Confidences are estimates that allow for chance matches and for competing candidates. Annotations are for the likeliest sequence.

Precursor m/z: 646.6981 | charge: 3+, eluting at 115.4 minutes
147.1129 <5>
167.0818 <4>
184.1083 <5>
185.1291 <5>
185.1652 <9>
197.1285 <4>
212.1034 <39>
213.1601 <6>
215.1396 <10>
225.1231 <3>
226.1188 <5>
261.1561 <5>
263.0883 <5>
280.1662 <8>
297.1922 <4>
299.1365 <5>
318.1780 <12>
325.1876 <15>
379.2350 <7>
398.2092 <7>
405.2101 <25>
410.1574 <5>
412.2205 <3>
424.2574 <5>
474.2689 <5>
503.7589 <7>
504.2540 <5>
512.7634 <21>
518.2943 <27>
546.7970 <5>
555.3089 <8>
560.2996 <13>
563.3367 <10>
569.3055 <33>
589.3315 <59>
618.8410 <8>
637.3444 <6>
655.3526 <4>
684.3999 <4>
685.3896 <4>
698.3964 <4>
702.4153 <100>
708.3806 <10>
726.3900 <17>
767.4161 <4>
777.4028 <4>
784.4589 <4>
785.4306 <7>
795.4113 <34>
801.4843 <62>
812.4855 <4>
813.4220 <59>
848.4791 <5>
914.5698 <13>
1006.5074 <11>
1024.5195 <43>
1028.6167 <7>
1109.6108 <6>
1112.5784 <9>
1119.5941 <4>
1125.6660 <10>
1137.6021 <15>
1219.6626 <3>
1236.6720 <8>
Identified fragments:
ion	m/z
y1 +K	147.11
y2 +N	261.16
y3 +G	318.18
y4 +S	405.21
y5 +L	518.29
y6 +A	589.33
y7 +I	702.42
y8 +V	801.48
y9 +I	914.57
y10 +N	1028.62
y11 +P	1125.67
y11++	563.34
y16++	848.48
b5	655.35
b6 +A	726.39
b7 +S	813.42
b9 +PN	1024.52
b9++	512.76
b10 +I	1137.60
b10++	569.31
b11 +V	1236.67
b11++	618.84
y7-H2O	684.40
y7-NH3	685.39
b2-H2O	225.12
b5-H2O	637.34
b6-H2O	708.38
b7-H2O	795.41
b7-H2O++	398.21
b9-H2O	1006.51
b9-H2O++	503.76
b9-NH3++	504.25
b10-H2O	1119.59
b10-H2O++	560.30
a2	215.14
a6	698.40
a7	785.43
a10	1109.61
int(PN-CO)	184.11
int(IA)	185.13
int(IV-CO)	185.17
int(PN)	212.10
int(IV)	213.16
int(SPN)	299.14
int(PNI)	325.19
int(SPNI)	412.22
int(PNIV)	424.26
ID: ELQRQASPNIVIALSGNK
Probability correct: 99%
Other candidates: none found
Modified residues: none
Molecular formula: C83H144N26O27
Theoretical neutral mass: 1937.0694 Da
Precursor error: +1.6 ppm
Matched intensity: 90%
Cleavages seen: 14 of 17
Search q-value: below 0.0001

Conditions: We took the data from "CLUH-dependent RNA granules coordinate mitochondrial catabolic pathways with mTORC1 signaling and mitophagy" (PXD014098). The sample material stems from Mus musculus. Experimental condition: material: primary hepatocytes; genotype: liver-specific Cluh knockout. The protease used was trypsin. Which instrument and fragmentation? Q Exactive and HCD.